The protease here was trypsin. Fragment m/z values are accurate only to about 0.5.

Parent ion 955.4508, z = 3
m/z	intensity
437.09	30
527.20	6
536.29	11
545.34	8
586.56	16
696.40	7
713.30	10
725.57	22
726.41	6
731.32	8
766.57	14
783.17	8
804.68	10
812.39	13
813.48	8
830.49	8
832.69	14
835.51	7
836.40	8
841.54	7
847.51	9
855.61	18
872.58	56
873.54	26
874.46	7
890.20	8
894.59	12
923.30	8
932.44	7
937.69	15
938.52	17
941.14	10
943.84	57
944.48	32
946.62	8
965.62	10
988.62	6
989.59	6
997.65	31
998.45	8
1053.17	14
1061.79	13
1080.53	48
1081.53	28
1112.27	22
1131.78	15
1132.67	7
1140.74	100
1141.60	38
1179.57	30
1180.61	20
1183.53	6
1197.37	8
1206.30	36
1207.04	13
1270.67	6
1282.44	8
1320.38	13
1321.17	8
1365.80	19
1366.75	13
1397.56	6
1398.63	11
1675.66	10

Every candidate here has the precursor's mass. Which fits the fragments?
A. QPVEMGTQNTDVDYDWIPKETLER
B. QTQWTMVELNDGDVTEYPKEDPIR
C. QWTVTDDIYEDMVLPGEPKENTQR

QPVEMGTQNTDVDYDWIPKETLER (A). Looking at matched b and y ions, we get 14 for A, 3 for B and 4 for C.

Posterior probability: 0.99
Peak identities:
437.09	y7²⁺ or b4-NH3
586.56	y9²⁺
725.57	y11²⁺
783.17	y12²⁺
804.68	y20³⁺
832.69	y13²⁺
847.51	b15²⁺ or y21³⁺
872.58	y7
873.54	y7 isotope
890.20	y14²⁺
997.65	y16²⁺
1061.79	y17²⁺
1112.27	y18²⁺
1131.78	y19-H2O²⁺
1140.74	y19²⁺
1183.53	b11-H2O
1206.30	y20²⁺
1270.67	y21²⁺
1282.44	b12-H2O
1320.38	y22²⁺
1397.56	b13-H2O
1675.66	b15-H2O